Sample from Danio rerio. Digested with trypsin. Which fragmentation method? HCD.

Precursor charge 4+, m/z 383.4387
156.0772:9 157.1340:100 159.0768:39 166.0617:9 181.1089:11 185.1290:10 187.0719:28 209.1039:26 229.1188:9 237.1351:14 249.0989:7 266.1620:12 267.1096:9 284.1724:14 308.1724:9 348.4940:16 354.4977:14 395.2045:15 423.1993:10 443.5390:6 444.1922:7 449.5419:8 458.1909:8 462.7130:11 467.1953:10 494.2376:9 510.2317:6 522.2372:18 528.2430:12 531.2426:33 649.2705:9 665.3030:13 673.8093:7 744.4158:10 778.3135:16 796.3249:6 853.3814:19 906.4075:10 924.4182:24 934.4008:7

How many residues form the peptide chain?
Its length is 14 residues.

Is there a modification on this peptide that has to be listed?
No modification to report.

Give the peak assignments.
y2 +HK at 284.1724; y4 +DE at 528.2430; y5 +H at 665.3030; y7 +ST at 853.3814; y8 +A at 924.4182; y8²⁺ at 462.7130; y9²⁺ +H at 531.2426; y9³⁺ at 354.4977; y12²⁺ +DAV at 673.8093; y12³⁺ at 449.5419; b2 +AI at 185.1290; y2-H2O at 266.1620; y3-H2O at 395.2045; y4-H2O at 510.2317; y8-H2O at 906.4075; y9-H2O²⁺ at 522.2372; a2 at 157.1340; int. AS at 159.0768; int. HA-CO at 181.1089; int. DA at 187.0719; int. HA at 209.1039; int. ID at 229.1188; int. VH at 237.1351; int. EH-H2O at 249.0989; int. EH at 267.1096; int. AVH at 308.1724; int. DAVH at 423.1993

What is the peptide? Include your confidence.
* AIDAVHASTHDEHK - very high, 99%

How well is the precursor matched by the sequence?
The expected m/z is 383.4378, making the error +2.2 ppm.

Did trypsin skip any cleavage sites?
No site was missed.